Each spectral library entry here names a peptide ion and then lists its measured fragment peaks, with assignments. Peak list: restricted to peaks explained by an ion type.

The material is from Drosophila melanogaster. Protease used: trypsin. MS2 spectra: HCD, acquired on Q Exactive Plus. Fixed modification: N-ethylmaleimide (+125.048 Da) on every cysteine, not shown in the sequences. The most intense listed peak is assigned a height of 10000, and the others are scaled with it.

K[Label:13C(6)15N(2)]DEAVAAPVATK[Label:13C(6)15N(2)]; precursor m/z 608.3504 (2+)
mz 137.117 intens 10000 = y1-H2O
mz 665.409 intens 6565 = y7
mz 599.342 intens 5473 = parent-H2O^2+
mz 1079.584 intens 5078 = y11
mz 523.333 intens 4564 = y5
mz 764.476 intens 3335 = y8
mz 964.557 intens 3232 = y10
mz 256.175 intens 3191 = y2
mz 252.144 intens 2657 = b2
mz 835.514 intens 2637 = y9
mz 551.292 intens 2634 = b5
mz 155.127 intens 2627 = y1
mz 693.367 intens 2507 = b7
mz 594.371 intens 2437 = y6
mz 327.212 intens 2351 = y3
mz 234.133 intens 1935 = b2-H2O
mz 960.526 intens 1590 = b10
mz 452.224 intens 1301 = b4
mz 889.487 intens 1239 = b9
mz 381.186 intens 1138 = b3
mz 1061.573 intens 1053 = b11
mz 622.329 intens 995 = b6
mz 395.714 intens 782 = b8^2+
mz 523.297 intens 735 = a5
mz 238.164 intens 698 = y2-H2O
mz 316.114 intens 599 = int(DEA)
mz 363.176 intens 563 = b3-H2O
mz 268.165 intens 464 = int(APV)
mz 533.278 intens 434 = b5-H2O
mz 415.183 intens 411 = int(DEAV)
mz 102.055 intens 399 = imm E
Est. probability: 99%

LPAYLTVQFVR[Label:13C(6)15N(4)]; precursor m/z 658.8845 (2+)
mz 759.439 intens 10000 = y6
mz 602.342 intens 9106 = y10^2+
mz 1106.625 intens 7886 = y9
mz 872.524 intens 7876 = y7
mz 1035.587 intens 7827 = y8
mz 169.097 intens 6074 = int(PA)
mz 136.076 intens 5864 = imm Y
mz 211.144 intens 5786 = b2
mz 120.081 intens 5391 = imm F
mz 332.161 intens 5005 = int(PAY)
mz 183.149 intens 4963 = a2
mz 445.245 intens 4373 = b4
mz 282.181 intens 4099 = b3
mz 185.128 intens 3726 = y1
mz 417.250 intens 3684 = a4
mz 141.102 intens 2588 = int(PA-CO)
mz 559.323 intens 2588 = y4
mz 197.129 intens 1869 = int(LT-H2O)
mz 1203.680 intens 1592 = y10
mz 101.072 intens 1586 = imm Q
mz 187.144 intens 1501 = int(LT-CO)
mz 215.139 intens 1255 = int(LT)
mz 431.264 intens 1235 = y3
mz 201.124 intens 1210 = int(TV)
mz 530.335 intens 1027 = a5
mz 558.329 intens 977 = b5
mz 235.108 intens 920 = int(AY)
mz 173.129 intens 905 = int(TV-CO)
mz 207.113 intens 879 = int(AY-CO)
mz 593.338 intens 870 = y10-H2O^2+
Est. probability: 99%